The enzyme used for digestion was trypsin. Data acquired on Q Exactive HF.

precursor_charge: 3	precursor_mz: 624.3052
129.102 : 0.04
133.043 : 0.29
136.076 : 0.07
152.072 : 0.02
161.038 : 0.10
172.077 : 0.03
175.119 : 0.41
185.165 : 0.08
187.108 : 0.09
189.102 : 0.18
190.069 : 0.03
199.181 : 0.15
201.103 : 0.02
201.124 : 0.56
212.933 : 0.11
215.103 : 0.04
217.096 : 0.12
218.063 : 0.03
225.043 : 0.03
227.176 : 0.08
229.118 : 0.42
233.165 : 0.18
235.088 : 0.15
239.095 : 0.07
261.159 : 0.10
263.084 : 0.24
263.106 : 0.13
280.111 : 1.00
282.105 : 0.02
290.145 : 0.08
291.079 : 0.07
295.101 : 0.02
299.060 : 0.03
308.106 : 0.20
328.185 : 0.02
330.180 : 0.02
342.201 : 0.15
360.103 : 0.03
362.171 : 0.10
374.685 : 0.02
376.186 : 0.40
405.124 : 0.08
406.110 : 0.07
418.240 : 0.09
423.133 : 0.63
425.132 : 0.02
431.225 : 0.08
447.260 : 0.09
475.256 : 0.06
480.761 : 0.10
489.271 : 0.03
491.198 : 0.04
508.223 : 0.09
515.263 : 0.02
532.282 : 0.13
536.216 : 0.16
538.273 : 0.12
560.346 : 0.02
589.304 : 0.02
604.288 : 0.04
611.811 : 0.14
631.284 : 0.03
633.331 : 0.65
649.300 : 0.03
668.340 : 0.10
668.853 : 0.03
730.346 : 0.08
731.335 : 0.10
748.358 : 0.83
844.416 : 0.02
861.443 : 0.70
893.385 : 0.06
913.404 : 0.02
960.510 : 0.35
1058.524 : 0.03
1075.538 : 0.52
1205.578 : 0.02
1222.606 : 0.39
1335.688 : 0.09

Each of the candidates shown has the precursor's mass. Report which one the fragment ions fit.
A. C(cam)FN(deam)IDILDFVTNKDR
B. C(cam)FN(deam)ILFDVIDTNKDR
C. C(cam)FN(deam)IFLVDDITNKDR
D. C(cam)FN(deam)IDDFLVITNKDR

The answer is B, C(cam)FN(deam)ILFDVIDTNKDR. b and y ion matches: 10 for A, 20 for B, 14 for C and 10 for D.

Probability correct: 99%
Explained peaks: 175.12 y1 +R; 290.15 y2 +D; 418.24 y3 +K; 532.28 y4 +N; 633.33 y5 +T; 748.36 y6 +D; 374.69 y6++; 861.44 y7 +I; 431.23 y7++; 960.51 y8 +V; 480.76 y8++; 1075.54 y9 +D; 538.27 y9++; 1222.61 y10 +F; 611.81 y10++; 1335.69 y11 +L; 308.11 b2 +C(cam)F; 423.13 b3 +N(deam); 536.22 b4 +I; 649.30 b5 +L; 515.26 y4-NH3; 730.35 y6-H2O; 731.34 y6-NH3; 844.42 y7-NH3; 1205.58 y10-NH3; 405.12 b3-H2O; 406.11 b3-NH3; 893.39 b7-H2O; 133.04 a1; 280.11 a2; 508.22 a4; 187.11 int DV-CO; 199.18 int IL-CO; 201.12 int N(deam)I-CO; 215.10 int DV; 227.18 int IL; 229.12 int N(deam)I; 233.17 int LF-CO; 261.16 int LF; 328.19 int DVI; 342.20 int N(deam)IL; 362.17 int FDV; 376.19 int FN(deam)I; 475.26 int LFDV; 489.27 int FN(deam)IL